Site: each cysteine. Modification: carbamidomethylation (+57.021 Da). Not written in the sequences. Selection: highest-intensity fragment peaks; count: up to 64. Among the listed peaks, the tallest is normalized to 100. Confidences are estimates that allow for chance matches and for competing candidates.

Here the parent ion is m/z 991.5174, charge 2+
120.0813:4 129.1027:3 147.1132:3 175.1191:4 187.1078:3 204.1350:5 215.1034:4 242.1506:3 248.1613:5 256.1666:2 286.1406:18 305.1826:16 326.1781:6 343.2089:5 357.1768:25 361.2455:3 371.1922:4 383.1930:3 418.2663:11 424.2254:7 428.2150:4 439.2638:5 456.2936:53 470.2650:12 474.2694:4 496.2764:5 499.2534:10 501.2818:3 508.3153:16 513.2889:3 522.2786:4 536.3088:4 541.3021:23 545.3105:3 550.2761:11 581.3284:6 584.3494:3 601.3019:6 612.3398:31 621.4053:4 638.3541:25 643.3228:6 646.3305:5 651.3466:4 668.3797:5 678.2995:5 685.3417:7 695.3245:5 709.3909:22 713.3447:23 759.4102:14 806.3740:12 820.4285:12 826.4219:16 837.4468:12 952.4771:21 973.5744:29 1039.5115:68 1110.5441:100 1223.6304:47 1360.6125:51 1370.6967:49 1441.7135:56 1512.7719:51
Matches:
1) DVAALAAFLASDQAGYITGK	0.99
Mods: none
Mass error: +2.3 ppm
From protein: 3-oxoacyl-[acyl-carrier-protein] reductase (BN1205_006670, B6KU18)
Location: 344-363
Precursor neutral mass: 1981.020 Da
Residues whose order the peaks leave open: D1-V2
Peaks accounted for:
1110.5441	y11
1039.5115	y10
1512.7719	y15
1370.6967	y13
1223.6304	y12
612.3398	b7
638.3541	y6
357.1768	b4
541.3021	b6
709.3909	y7
952.4771	y9
286.1406	b3
305.1826	y3
759.4102	b8
837.4468	y8
820.4285	y8-NH3
470.2650	b5
418.2663	y4
581.3284	y5
204.1350	y2
215.1034	b2
120.0813	imm F
129.1027	y1-H2O
187.1078	a2
147.1132	y1
242.1506	int VAA
256.1666	int AAL

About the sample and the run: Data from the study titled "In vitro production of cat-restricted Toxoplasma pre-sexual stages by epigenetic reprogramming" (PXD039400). Organisms in this study: Homo sapiens and Toxoplasma gondii RH. Sample details: strain: RH AP2XII-1 mAID / AP2XI-2 mAID; material: infected human foreskin fibroblast cells; genotype: AP2XII-1 and AP2XI-2 conditional double knockdown (auxin-inducible degron); treatment: indole-3-acetic acid (AP2 depletion); time: 48 h; medium: DMEM with 10% fetal bovine serum. Digestion: trypsin. Instrument used: Q Exactive HF.